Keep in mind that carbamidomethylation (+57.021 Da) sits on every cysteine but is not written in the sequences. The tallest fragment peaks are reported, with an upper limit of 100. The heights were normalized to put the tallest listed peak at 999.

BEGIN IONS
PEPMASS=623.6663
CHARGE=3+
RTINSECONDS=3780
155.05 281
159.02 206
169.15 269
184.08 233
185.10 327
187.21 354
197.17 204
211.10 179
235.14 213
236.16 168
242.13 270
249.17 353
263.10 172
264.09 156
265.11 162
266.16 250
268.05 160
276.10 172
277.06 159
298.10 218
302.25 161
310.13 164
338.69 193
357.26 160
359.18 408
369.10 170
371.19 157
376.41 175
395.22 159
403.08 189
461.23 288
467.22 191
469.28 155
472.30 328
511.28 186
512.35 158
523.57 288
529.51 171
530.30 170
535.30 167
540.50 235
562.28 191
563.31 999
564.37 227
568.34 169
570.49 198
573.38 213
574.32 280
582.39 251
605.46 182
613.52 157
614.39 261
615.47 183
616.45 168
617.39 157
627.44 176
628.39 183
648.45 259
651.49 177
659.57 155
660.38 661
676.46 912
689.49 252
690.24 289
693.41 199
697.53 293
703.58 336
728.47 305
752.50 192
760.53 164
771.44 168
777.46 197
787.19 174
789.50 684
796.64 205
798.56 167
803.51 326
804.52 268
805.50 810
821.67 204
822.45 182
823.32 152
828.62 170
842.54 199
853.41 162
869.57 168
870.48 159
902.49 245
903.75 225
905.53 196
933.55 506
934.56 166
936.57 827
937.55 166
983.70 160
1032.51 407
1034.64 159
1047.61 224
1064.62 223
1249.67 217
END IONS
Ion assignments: b5+ (563.31); b6+ (676.46); y8+ (936.57); b7+ (805.50); y7+ (789.50); y6+ (660.38); b8+ (933.55); y3+ (359.18); b2-NH3+ (249.17); y4+ (472.30); y1+ (155.05); a6+ (648.45); b2+ (266.16); b5+ M+1 (564.37); y9+ (1064.62); y5+ (573.38); a7+ (777.46); b6++ (338.69); b8++ (467.22); b10++ (605.46); y7-H2O+ (771.44); a5+ (535.30); b8+ M+1 (934.56); y8+ M+1 (937.55); y2+ (302.25)
Suggested sequence: VR[Label:13C(6)15N(4)]PAELEQFESTIGFK[Label:13C(6)15N(2)] 99%
Precursor error: -1.5 ppm | Matched intensity: 38% | Bond coverage: 12 of 15 | Protein match: Band 4.1-like protein 2 (EPB41L2, O43491) | Organism: Homo sapiens | Precursor neutral mass: 1867.977 Da

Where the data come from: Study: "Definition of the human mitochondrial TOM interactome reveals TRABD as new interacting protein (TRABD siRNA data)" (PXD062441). The sample was taken from Homo sapiens. Experimental condition: strain: HEK293 Flp-In T-REx; material: whole cell lysate; medium: SILAC DMEM high glucose with 10% dialyzed FBS; time: 72 h after siRNA transfection; silac mix: TRABD siRNA versus non-targeting siRNA. The proteins underwent trypsin digestion. Fragment spectra were generated by HCD and measured on Orbitrap Ascend. Fragment masses are of low resolution, good to about 0.5 m/z.